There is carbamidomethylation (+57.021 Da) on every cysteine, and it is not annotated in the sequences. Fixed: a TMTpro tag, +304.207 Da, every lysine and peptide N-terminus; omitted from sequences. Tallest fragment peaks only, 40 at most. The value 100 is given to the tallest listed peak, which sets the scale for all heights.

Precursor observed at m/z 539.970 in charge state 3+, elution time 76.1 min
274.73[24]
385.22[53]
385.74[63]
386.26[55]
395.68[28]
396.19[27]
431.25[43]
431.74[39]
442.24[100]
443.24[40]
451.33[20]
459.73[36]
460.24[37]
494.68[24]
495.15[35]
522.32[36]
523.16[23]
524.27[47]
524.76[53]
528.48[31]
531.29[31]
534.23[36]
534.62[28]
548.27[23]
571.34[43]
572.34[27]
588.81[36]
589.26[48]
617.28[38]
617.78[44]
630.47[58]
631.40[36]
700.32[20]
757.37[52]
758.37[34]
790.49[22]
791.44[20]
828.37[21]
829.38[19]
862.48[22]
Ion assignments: 385.22: y3 +PLR, 442.24: y4 +G, 571.34: y5 +E, 700.32: y6 +E, 757.37: y7 +G, 828.37: y8 +A, 495.15: y9 2+ +C, 531.29: b2 +LL, 630.47: b3 +V, 790.49: b4 +C, 460.24: b6 2+ +AG, 524.76: b7 2+ +E, 589.26: b8 2+ +E, 617.78: b9 2+ +G, 534.23: prec-H2O 3+, 443.24: y4 iso1
Sequence: LLVCAGEEGPLR (almost certain, 99%)
Observed mass: 1616.888 Da

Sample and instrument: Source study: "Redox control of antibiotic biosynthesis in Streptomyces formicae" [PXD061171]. Organism(s): Streptomyces formicae. Sample details: material: whole-cell biomass; medium: SFM agar; time: 5 days growth. Digestion enzyme: trypsin. For these measurements the instrument was Orbitrap Eclipse and fragmentation was done by CID. Fragments were measured at unit resolution, so match them within 0.5 m/z.